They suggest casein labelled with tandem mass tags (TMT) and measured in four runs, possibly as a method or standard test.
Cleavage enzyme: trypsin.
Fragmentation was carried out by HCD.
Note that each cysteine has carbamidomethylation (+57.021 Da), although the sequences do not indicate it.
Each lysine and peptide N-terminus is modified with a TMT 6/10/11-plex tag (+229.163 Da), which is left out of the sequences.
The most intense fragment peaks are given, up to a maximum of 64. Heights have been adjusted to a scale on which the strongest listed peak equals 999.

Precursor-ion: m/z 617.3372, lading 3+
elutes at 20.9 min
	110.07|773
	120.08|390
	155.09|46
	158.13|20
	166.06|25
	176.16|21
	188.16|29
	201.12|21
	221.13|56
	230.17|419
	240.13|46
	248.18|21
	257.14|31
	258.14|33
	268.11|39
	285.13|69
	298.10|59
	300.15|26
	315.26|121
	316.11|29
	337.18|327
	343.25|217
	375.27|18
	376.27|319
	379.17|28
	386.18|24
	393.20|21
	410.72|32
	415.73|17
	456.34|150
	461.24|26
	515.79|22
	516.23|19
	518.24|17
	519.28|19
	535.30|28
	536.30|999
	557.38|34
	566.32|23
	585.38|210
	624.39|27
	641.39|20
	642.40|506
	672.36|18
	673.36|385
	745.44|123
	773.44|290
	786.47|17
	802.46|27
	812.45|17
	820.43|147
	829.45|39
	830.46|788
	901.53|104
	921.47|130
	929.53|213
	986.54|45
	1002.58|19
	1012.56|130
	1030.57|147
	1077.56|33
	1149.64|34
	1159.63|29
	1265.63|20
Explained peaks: y1 376.27, y2 536.30, y3 673.36, y3²⁺ 337.18, y4 820.43, y4²⁺ 410.72, y5 921.47, y5²⁺ 461.24, y7 1077.56, y9 1265.63, b1 343.25, b2 456.34, b3 585.38, b4 642.40, b5 773.44, b6 830.46, b7 929.53, b8 1030.57, y2-NH3 519.28, b4-H2O 624.39, b6-H2O 812.45, b8-H2O 1012.56, b9-H2O 1159.63, a1 315.26, a3 557.38, a5 745.44, a6 802.46, a7 901.53, a8 1002.58, internal VT 201.12, internal GVT-H2O 240.13, internal FH-CO 257.14, internal GVT 258.14, internal FH 285.13, internal HC 298.10, internal LEG 300.15, internal TFH 386.18, imm(H) 110.07, imm(F) 120.08, tag ion 230.17
Possible identities:
1. ILEGMGVTFHCK - 99%
Mods: only the fixed ones | Formula: C77[13C]8H138N18[15N]2O21S2 | Precursor error: -5.3 ppm | Matched intensity: 92% | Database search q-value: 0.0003 | Neutral mass: 1848.990 Da